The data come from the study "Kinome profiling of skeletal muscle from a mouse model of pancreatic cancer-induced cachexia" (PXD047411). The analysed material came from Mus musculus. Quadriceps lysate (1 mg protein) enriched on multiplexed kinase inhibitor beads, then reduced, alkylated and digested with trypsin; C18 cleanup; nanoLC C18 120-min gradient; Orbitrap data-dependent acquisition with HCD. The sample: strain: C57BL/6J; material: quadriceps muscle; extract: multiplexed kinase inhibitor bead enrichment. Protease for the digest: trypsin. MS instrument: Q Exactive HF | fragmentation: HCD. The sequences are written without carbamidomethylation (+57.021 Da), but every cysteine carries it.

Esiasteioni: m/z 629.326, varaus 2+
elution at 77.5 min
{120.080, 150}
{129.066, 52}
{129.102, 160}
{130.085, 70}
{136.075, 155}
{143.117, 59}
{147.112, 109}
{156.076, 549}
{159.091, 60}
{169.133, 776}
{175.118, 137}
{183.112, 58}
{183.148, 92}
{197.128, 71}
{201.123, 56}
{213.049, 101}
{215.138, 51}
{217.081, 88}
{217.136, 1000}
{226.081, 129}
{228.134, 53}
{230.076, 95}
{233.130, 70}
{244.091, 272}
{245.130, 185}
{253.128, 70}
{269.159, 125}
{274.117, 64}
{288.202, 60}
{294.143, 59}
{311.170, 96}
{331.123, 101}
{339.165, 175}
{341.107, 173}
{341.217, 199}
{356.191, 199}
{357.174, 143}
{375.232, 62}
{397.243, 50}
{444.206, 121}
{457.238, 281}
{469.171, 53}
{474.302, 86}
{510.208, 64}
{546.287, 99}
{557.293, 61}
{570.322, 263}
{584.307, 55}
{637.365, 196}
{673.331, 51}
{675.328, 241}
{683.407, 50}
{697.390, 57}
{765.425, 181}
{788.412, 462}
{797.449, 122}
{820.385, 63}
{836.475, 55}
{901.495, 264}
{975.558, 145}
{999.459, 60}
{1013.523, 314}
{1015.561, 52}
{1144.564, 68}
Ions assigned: 156.076 y1 +H, 269.159 y2 +I, 356.191 y3 +S, 457.238 y4 +T, 570.322 y5 +L, 683.407 y6 +L, 797.449 y7 +N, 1013.523 y9 +SE, 1144.564 y10 +M, 245.130 b2 +IM, 217.136 a2, 331.123 int(SEN), 339.165 int(ENL-H2O), 341.217 int(NLL), 357.174 int(ENL), 444.206 int(SENL)
Peptide call: IMSENLLTSIH
Estimated probability: 99%
Mods: none | Chemical formula: C54H92N14O18S | Explained intensity: 40% | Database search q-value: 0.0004 | Protein match: Titin (Ttn, A2ASS6) | Residues: 8335-8345 | Measured neutral mass: 1256.637 Da | Cleavage: one end was not made by the enzyme | Order not shown by the fragments: S3-E4